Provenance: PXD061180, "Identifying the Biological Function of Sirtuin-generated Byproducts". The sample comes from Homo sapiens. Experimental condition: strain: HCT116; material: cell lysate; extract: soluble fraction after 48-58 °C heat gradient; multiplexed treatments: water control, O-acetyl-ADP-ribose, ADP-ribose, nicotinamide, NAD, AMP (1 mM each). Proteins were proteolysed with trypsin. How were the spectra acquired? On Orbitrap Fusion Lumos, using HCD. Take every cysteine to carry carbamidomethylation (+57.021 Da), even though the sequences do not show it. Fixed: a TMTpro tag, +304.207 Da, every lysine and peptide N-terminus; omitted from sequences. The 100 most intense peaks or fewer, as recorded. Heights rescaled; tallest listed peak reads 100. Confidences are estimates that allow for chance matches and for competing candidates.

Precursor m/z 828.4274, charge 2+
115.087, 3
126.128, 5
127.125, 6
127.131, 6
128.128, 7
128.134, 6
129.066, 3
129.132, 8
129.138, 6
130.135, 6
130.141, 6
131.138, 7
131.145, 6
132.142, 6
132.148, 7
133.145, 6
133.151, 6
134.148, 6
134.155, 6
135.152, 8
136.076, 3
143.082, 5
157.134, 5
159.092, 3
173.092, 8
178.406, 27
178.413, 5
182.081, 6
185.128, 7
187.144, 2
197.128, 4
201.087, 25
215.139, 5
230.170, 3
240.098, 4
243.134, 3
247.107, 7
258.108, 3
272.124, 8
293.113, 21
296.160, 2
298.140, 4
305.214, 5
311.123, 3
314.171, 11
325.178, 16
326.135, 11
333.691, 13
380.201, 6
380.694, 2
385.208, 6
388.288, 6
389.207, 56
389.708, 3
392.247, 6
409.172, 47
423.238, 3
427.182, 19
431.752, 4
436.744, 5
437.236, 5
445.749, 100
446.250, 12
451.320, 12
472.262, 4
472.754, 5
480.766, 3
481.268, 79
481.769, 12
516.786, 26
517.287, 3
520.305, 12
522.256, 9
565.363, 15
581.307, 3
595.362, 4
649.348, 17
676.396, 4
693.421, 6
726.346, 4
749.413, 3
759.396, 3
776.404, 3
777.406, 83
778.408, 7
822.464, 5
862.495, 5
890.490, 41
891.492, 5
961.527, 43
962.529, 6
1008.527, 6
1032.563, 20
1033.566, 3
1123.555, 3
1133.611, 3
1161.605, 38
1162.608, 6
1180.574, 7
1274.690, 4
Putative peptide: SQEQLAAELAEY
Assignment confidence: 99%
Runners-up: nothing close
Precursor error: +1.7 ppm; Bonds covered: 11 of 11; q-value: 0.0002; Protein match: Ezrin (EZR, P15311); Organism: Homo sapiens; Observed mass: 1654.840 Da; Termini: one end was not made by the enzyme; Order not shown by the fragments: none
Annotated peaks: reporter ion 126.128; reporter ion 127.125; reporter ion 127.131; reporter ion 128.128; reporter ion 128.134; reporter ion 129.132; reporter ion 129.138; reporter ion 130.135; reporter ion 130.141; reporter ion 131.138; reporter ion 131.145; reporter ion 132.142; reporter ion 132.148; reporter ion 133.145; reporter ion 133.151; reporter ion 134.148; reporter ion 134.155; reporter ion 135.152; imm(Y) 136.076; y1 182.081; internal-AAE 272.124; y2-H2O 293.113; internal-AEL-H2O 296.160; whole tag 305.214; y2 311.123; internal-AEL 314.171; internal-LAAE 385.208; b1 392.247; b2 520.305; b3 649.348; a4 749.413; b4-H2O 759.396; b4 777.406; b4 M+1 778.408; a5 862.495; b5 890.490; b5 M+1 891.492; b6 961.527; b6 M+1 962.529; b7 1032.563; b7 M+1 1033.566; a8 1133.611; b8 1161.605; b8 M+1 1162.608; b9 1274.690